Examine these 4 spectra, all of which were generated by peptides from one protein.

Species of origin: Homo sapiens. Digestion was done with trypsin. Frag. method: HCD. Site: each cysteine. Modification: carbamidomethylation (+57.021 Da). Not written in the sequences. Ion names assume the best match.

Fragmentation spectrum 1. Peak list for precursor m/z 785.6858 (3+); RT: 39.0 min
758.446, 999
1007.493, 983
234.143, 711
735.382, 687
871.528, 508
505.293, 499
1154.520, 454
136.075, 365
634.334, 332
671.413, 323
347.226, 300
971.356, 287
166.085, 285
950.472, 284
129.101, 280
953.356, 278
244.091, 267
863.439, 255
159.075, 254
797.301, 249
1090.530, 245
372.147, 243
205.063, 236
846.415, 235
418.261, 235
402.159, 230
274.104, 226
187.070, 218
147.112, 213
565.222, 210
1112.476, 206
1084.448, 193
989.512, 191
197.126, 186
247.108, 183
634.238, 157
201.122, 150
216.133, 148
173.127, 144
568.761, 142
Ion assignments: 147.112 -> y1, 234.143 -> y2, 347.226 -> y3, 418.261 -> y4, 505.293 -> y5, 634.334 -> y6, 735.382 -> y7, 863.439 -> y8, 950.472 -> y9, 1007.493 -> y10, 1154.520 -> y11, 159.075 -> b2, 274.104 -> b3, 402.159 -> b4, 565.222 -> b5, 129.101 -> y1-H2O, 216.133 -> y2-H2O, 201.122 -> y4-NH3++, 846.415 -> y8-NH3, 1090.530 -> y11-CH4SO, 568.761 -> y11-H2O++, 634.238 -> b6-H2O, 797.301 -> b7-H2O, 1084.448 -> b10-H2O, 205.063 -> int(M[Oxidation]G), 244.091 -> int(DQ), 247.108 -> int(VM[Oxidation]), 136.075 -> Y immonium
Assignment: TGDQYSYSSLVM[Oxidation]GSQTESALSK [99%]

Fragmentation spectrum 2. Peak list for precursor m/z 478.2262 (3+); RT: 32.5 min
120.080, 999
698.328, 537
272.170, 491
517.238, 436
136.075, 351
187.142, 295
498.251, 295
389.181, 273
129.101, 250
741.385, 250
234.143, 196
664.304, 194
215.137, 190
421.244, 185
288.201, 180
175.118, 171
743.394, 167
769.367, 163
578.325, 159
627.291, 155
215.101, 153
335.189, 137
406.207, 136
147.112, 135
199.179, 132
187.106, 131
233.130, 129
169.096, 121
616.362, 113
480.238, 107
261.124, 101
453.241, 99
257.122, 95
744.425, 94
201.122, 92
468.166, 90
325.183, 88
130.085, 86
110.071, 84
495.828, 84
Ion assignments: 147.112 -> y1, 234.143 -> y2, 335.189 -> y3, 498.251 -> y4, 627.291 -> y5, 698.328 -> y6, 769.367 -> y7, 261.124 -> b2, 389.181 -> b3, 517.238 -> b4, 664.304 -> b5, 129.101 -> y1-H2O, 130.085 -> y1-NH3, 480.238 -> y4-H2O, 325.183 -> b3-CH4SO, 453.241 -> b4-CH4SO, 233.130 -> a2, 257.122 -> int(QQ), 120.080 -> F immonium, 136.075 -> Y immonium
Assignment: M[Oxidation]IQQFAAEYTSK [99%]

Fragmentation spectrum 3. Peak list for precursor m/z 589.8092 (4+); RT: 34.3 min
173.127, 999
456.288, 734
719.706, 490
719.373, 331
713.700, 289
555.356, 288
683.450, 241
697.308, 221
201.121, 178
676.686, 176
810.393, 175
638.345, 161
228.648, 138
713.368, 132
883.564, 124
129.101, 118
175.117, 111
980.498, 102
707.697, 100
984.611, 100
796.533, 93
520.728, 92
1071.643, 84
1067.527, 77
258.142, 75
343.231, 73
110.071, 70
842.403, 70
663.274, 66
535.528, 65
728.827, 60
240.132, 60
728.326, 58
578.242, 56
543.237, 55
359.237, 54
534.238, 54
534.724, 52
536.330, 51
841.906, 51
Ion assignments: 175.117 -> y1, 359.237 -> y3, 456.288 -> y4, 228.648 -> y4++, 555.356 -> y5, 683.450 -> y6, 796.533 -> y7, 883.564 -> y8, 984.611 -> y9, 1071.643 -> y10, 536.330 -> y10++, 638.345 -> y18+++, 676.686 -> y19+++, 719.373 -> y20+++, 201.121 -> b2, 728.326 -> b14-H2O++, 728.827 -> b14-NH3++, 173.127 -> a2, 110.071 -> H immonium, 719.706 -> y20+++ isotope
Assignment: SLQDGTREGFGHSTSLKVPLAR [99%]

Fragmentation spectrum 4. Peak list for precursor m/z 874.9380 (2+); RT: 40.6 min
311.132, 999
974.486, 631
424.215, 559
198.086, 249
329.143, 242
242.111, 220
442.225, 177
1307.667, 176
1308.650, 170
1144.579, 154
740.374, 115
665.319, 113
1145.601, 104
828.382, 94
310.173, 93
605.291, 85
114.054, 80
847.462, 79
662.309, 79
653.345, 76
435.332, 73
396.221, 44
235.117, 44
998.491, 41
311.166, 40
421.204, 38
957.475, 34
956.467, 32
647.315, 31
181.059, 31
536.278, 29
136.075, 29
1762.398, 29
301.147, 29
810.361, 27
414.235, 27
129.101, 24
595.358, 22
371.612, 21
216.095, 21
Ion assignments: 310.173 -> y2, 653.345 -> y5, 740.374 -> y6, 974.486 -> y8, 1144.579 -> y10, 114.054 -> b1, 242.111 -> b2, 329.143 -> b3, 442.225 -> b4, 605.291 -> b5, 662.309 -> b6, 129.101 -> y1-H2O, 421.204 -> y3-H2O, 956.467 -> y8-H2O, 311.132 -> b3-H2O, 424.215 -> b4-H2O, 647.315 -> b12-NH3++, 301.147 -> a3, 198.086 -> int(QS-H2O), 216.095 -> int(QS), 235.117 -> int(PH), 536.278 -> int(PHSTL), 665.319 -> int(PHSTLE), 136.075 -> Y immonium, 957.475 -> y8-H2O isotope
Assignment: [Acetyl]-AQSIYGIPHSTLEYK [99%]

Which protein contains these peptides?
Ligand-dependent corepressor (LCOR, Q96JN0).

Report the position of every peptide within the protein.
MIQQFAAEYTSK (4-15), SLQDGTREGFGHSTSLKVPLAR (134-155), TGDQYSYSSLVMGSQTESALSK (269-290), AQSIYGIPHSTLEYK (371-385).

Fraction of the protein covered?
71/433 residues (16%).